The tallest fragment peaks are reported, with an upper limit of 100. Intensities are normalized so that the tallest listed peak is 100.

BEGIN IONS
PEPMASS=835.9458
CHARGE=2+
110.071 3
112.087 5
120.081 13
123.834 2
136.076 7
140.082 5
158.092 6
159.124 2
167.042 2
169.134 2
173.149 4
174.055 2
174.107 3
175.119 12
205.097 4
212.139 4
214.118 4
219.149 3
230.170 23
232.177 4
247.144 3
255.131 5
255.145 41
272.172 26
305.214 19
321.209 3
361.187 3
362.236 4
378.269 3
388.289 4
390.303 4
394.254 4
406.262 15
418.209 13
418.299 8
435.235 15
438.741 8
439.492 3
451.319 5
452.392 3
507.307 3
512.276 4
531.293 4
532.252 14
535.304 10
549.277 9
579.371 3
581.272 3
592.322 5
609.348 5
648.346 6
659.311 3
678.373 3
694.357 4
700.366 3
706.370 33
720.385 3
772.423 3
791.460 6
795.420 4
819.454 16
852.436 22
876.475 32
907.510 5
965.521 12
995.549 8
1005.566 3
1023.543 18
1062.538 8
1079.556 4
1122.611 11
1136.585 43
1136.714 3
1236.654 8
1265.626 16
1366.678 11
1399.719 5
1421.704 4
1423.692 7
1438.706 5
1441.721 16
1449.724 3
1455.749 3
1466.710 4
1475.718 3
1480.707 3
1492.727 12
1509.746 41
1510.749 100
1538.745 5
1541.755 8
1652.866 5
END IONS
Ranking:
#1 [+304.2071]-TEGNIGFVNYPR: firm, 99%
Modifications: a TMTpro tag on the N-terminus
Elemental formula: C69[13C]7H116N18[15N]2O22
Calculated monoisotopic mass: 1669.8749 Da
Precursor mass error: +1.3 ppm
Share of listed intensity explained: 56%
Backbone bonds with an ion: 11 of 11
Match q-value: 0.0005
Species: Mus musculus
Precursor neutral mass: 1669.877 Da
Cleavage: one end was not made by the enzyme
Ions assigned:
112.087 R-NH3 immonium
120.081 F immonium
136.076 Y immonium
158.092 y1-NH3
175.119 y1
205.097 internal GF
214.118 internal VN
219.149 internal FV-CO
247.144 internal FV
255.145 y2-NH3
272.172 y2
305.214 intact tag
361.187 internal FVN
378.269 a1
406.262 b1
418.209 y3-NH3
435.235 y3
507.307 a2
532.252 y4-NH3
535.304 b2
549.277 y4
592.322 b3
648.346 y5
678.373 a4
706.370 b4
791.460 a5
795.420 y6
819.454 b5
852.436 y7
876.475 b6
965.521 y8
995.549 a7
1023.543 b7
1062.538 y9-NH3
1079.556 y9
1122.611 b8
1136.585 y10
1236.654 b9
1265.626 y11
1399.719 b10

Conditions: The biological source of the sample is Mus musculus. The sample: strain: C57BL/6J; genotype: wild type; mixed in run: ages 6, 15, 24 and 30 months. Enzymatic digestion was performed using trypsin. Recorded on Orbitrap Fusion Lumos.